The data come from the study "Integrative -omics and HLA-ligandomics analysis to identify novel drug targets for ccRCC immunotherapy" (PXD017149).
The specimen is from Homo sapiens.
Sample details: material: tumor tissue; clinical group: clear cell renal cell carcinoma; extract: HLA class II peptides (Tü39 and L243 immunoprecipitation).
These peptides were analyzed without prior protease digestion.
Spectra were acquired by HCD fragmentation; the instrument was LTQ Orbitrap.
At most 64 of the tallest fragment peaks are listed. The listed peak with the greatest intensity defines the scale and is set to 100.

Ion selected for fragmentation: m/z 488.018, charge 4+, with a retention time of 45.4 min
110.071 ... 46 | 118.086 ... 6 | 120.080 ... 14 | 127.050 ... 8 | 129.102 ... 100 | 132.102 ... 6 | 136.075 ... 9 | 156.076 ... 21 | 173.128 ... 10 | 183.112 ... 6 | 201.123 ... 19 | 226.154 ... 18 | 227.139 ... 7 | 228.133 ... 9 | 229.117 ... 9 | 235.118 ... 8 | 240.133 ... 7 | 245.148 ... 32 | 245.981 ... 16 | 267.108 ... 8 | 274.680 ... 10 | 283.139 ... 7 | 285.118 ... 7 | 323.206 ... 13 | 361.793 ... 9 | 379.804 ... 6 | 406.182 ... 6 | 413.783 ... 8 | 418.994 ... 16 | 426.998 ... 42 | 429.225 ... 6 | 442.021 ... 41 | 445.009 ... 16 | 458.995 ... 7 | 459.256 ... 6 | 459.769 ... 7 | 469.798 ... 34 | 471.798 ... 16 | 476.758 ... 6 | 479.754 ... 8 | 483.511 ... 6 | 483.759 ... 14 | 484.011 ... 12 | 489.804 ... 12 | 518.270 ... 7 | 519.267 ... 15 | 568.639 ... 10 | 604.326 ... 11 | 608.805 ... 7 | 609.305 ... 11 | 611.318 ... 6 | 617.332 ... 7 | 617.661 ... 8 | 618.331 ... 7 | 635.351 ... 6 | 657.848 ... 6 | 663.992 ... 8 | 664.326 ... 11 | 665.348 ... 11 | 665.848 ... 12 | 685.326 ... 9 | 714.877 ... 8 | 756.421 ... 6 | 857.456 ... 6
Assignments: 118.09 -> y1+ +V | 635.35 -> y5+ | 459.26 -> y16++++ | 857.46 -> b8+ | 429.23 -> b8++ | 657.85 -> b12++ | 714.88 -> b13++ +N | 568.64 -> b15+++ +FK | 611.32 -> b16+++ +Q | 228.13 -> y2-H2O+ | 229.12 -> y2-NH3+ | 618.33 -> y5-NH3+ | 283.14 -> b3-H2O+ | 476.76 -> b9-H2O++ | 483.51 -> p-H2O++++ | 483.76 -> p-NH3++++ | 120.08 -> immonium F | 484.01 -> p-NH3++++ isotope
Likeliest peptide: DGKDRVVSLSEKNFKQV
Probability correct: 0.90
Mods: none
Bonds covered: 6 of 16
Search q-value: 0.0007
Source protein: Calsequestrin-2 (CASQ2, O14958)
Residues: 29-45
Species: Homo sapiens
Neutral mass: 1948.043 Da